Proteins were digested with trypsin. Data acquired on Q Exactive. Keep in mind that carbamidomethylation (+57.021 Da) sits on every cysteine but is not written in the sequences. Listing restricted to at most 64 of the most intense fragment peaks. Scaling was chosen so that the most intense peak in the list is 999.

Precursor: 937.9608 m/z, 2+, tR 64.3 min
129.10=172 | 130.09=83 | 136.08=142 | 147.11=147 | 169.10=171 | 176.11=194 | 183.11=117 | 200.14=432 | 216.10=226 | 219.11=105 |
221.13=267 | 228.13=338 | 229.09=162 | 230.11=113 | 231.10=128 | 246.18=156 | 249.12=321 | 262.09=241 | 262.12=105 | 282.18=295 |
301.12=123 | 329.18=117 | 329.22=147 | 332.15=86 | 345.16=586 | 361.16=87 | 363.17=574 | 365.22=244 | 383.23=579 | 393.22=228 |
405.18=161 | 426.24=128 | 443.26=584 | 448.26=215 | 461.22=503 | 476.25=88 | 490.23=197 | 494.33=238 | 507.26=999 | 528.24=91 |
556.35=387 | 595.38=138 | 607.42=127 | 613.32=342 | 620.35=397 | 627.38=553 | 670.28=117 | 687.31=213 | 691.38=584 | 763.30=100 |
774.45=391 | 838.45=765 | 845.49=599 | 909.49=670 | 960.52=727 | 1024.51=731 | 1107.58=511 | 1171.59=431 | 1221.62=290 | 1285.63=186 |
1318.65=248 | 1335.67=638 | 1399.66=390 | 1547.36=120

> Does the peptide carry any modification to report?
Yes. Modification list: oxidation on M14.

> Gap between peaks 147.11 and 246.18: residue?
Between the peaks lies a gap of 99.07, matching valine (V), for which the residue mass is 99.07.

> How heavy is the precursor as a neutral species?
1873.907 Da, from (m/z − 1.00728) × 2.

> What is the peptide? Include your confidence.
FTNLNNFDAFAINM(ox)VK
Probability correct: 99%

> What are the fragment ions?
129.10 -> y1-H2O | 130.09 -> y1-NH3 | 147.11 -> y1 | 200.14 -> int. NL-CO | 216.10 -> int. TN | 219.11 -> int. AF | 221.13 -> a2 | 228.13 -> int. NL | 229.09 -> int. NN | 246.18 -> y2 | 249.12 -> b2 | 262.09 -> int. NM(ox) | 262.12 -> int. NF | 329.18 -> int. TNL | 329.22 -> y3-CH4SO | 345.16 -> b3-H2O | 361.16 -> int. NM(ox)V | 363.17 -> b3 | 393.22 -> y3 | 405.18 -> int. DAFA | 443.26 -> y4-CH4SO | 448.26 -> a4 | 476.25 -> b4 | 490.23 -> y4-NH3 | 507.26 -> y4 | 556.35 -> y5-CH4SO | 620.35 -> y5 | 627.38 -> y6-CH4SO | 687.31 -> b6-NH3 | 691.38 -> y6 | 774.45 -> y7-CH4SO | 838.45 -> y7 | 845.49 -> y8-CH4SO | 909.49 -> y8 | 960.52 -> y9-CH4SO | 1024.51 -> y9 | 1107.58 -> y10-CH4SO | 1171.59 -> y10 | 1221.62 -> y11-CH4SO | 1285.63 -> y11 | 1335.67 -> y12-CH4SO | 1399.66 -> y12

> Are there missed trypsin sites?
None were missed.

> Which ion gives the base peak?
Ion y4 is the peak at m/z 507.26: the last 4 residues (NMVK), charge 1+.